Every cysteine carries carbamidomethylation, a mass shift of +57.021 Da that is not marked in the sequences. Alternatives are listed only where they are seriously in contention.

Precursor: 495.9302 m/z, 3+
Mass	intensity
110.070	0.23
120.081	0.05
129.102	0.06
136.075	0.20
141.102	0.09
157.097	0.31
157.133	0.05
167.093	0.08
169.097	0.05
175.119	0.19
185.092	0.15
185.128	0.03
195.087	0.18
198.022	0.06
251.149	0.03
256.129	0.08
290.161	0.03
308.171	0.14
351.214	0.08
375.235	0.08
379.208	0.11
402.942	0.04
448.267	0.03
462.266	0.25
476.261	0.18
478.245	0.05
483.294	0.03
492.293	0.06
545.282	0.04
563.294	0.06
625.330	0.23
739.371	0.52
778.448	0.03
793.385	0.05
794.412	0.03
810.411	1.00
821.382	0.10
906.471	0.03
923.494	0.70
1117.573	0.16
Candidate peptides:
  SPAIGHLANYSSIR | firm, 99%
Molecular formula: C65H104N20O20
Share of listed intensity explained: 89%
Bonds covered: 10 of 13
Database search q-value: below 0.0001
Measured neutral mass: 1484.769 Da
Assignments:
810.411  y7
923.494  y8
739.371  y6
157.097  a2
462.266  y4
625.330  y5
110.070  immonium H
136.075  immonium Y
175.119  y1
195.087  GH internal
476.261  PAIGH internal
1117.573  y10
185.092  b2
308.171  IGH internal
379.208  AIGH internal
141.102  PA-CO internal
256.129  b3
167.093  GH-CO internal
375.235  y3
563.294  b6
793.385  y7-NH3
169.097  PA internal
157.133  AI-CO internal
545.282  b6-H2O
251.149  HL internal
185.128  AI internal
906.471  y8-NH3

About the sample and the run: Sample origin: Schistosoma mansoni. Recorded for this sample: material: esophageal fragment of adult worm; time: adult, 45 days after mouse infection. Peptides were generated by digestion with trypsin. Data acquired on Q Exactive HF.